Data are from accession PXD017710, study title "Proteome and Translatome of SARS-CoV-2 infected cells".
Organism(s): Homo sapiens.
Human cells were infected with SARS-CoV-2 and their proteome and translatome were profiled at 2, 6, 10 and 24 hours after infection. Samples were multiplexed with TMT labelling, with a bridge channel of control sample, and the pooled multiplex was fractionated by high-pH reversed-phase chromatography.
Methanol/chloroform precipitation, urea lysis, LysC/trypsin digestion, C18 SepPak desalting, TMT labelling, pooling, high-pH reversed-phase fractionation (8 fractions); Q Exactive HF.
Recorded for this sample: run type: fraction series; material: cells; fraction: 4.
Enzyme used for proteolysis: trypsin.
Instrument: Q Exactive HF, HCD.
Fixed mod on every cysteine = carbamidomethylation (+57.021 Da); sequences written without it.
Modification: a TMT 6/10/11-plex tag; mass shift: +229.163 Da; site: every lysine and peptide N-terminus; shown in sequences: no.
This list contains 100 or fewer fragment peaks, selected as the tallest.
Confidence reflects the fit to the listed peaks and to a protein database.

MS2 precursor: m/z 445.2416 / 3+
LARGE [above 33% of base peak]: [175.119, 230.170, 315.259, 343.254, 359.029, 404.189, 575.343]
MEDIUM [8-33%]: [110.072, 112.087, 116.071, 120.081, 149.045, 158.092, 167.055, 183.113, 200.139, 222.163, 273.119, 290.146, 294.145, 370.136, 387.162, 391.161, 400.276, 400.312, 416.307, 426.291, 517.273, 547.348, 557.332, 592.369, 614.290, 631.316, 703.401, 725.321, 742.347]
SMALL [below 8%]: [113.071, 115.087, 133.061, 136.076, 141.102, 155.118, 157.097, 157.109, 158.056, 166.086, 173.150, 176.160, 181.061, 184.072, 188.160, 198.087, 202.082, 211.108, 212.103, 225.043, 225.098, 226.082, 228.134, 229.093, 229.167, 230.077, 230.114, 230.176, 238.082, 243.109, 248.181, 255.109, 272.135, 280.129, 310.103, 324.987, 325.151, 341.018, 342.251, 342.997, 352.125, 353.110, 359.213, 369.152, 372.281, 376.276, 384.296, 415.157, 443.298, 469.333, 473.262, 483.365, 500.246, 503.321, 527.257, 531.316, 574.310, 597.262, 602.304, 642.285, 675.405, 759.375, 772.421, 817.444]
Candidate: LTMQNLNDR
Estimated probability: 65%
Lower-ranked matches: ITMQNLNDR (35%)
Precursor neutral mass: 1332.703 Da
Ion assignments for the first candidate:
- 112.087: Imm-R-NH3
- 157.109: y1-H2O
- 158.092: y1-NH3
- 175.119: y1
- 200.139: internal-NL-CO
- 202.082: internal-ND-CO
- 228.134: internal-NL
- 230.077: internal-ND
- 230.170: tag ion
- 243.109: internal-QN
- 272.135: y2-H2O
- 273.119: y2-NH3
- 290.146: y2
- 315.259: a1
- 343.254: b1
- 387.162: y3-NH3
- 404.189: y3
- 416.307: a2
- 426.291: b2-H2O
- 500.246: y4-NH3
- 517.273: y4
- 547.348: a3
- 557.332: b3-H2O
- 575.343: b3
- 614.290: y5-NH3
- 631.316: y5
- 675.405: a4
- 703.401: b4
- 742.347: y6-NH3
- 759.375: y6
- 817.444: b5